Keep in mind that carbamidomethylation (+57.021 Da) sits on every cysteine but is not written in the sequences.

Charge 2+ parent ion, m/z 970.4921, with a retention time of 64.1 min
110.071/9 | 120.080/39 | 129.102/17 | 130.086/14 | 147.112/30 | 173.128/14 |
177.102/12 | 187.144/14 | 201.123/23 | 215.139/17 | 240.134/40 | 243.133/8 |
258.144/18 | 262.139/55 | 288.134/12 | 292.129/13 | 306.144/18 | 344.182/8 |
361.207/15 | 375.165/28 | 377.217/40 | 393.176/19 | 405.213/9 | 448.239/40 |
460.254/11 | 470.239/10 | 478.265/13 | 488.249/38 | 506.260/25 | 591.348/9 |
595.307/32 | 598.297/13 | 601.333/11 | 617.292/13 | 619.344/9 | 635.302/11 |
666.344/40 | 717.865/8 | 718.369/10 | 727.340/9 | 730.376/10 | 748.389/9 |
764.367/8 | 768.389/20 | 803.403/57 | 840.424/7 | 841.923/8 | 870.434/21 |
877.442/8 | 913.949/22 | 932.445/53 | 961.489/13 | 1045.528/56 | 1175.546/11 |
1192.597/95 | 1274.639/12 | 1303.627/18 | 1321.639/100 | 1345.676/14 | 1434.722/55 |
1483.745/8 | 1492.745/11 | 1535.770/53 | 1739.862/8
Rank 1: LSGFTLEFLEHAFSVDK (confident)
Modified residues: none; Monoisotopic mass: 1938.9727 Da; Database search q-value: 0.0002; Protein match: Glycinin G1 (GY1, P04776); Residues: 221-237; Residues the ladder does not order: none
What each peak is:
110.071/9 (immonium H) | 120.080/39 (immonium F) | 129.102/17 (y1-H2O+) | 130.086/14 (y1-NH3+) | 147.112/30 (y1+) | 173.128/14 (a2+) |
177.102/12 (none) | 187.144/14 (internal TL-CO) | 201.123/23 (b2+) | 215.139/17 (internal TL) | 240.134/40 (b3-H2O+) | 243.133/8 (internal LE) |
258.144/18 (b3+) | 262.139/55 (y2+) | 288.134/12 (internal GFT-H2O) | 292.129/13 (internal SGF) | 306.144/18 (internal GFT) | 344.182/8 (y3-NH3+) |
361.207/15 (y3+) | 375.165/28 (none) | 377.217/40 (a4+) | 393.176/19 (internal SGFT) | 405.213/9 (b4+) | 448.239/40 (y4+) |
460.254/11 (none) | 470.239/10 (none) | 478.265/13 (a5+) | 488.249/38 (b5-H2O+) | 506.260/25 (b5+) | 591.348/9 (a6+) |
595.307/32 (y5+) | 598.297/13 (none) | 601.333/11 (b6-H2O+) | 617.292/13 (none) | 619.344/9 (b6+) | 635.302/11 (none) |
666.344/40 (y6+) | 717.865/8 (y12++) | 718.369/10 (y12++ iso1) | 727.340/9 (none) | 730.376/10 (b7-H2O+) | 748.389/9 (b7+) |
764.367/8 (none) | 768.389/20 (y13++) | 803.403/57 (y7+) | 840.424/7 (none) | 841.923/8 (y14++) | 870.434/21 (y15++) |
877.442/8 (b8-H2O+) | 913.949/22 (y16++) | 932.445/53 (y8+) | 961.489/13 (precursor-H2O++) | 1045.528/56 (y9+) | 1175.546/11 (none) |
1192.597/95 (y10+) | 1274.639/12 (b11+) | 1303.627/18 (y11-H2O+) | 1321.639/100 (y11+) | 1345.676/14 (b12+) | 1434.722/55 (y12+) |
1483.745/8 (none) | 1492.745/11 (b13+) | 1535.770/53 (y13+) | 1739.862/8 (y15+)

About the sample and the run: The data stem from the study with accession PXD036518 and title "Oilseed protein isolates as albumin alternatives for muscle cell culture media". The sample: organism: Glycine max; material: soybean protein isolate; extract: alkaline extraction, acid precipitation, soluble at pH 7.2, ultrafiltration 3 kDa. Proteins were subjected to digestion with trypsin. These are HCD spectra acquired on Orbitrap Exploris 480.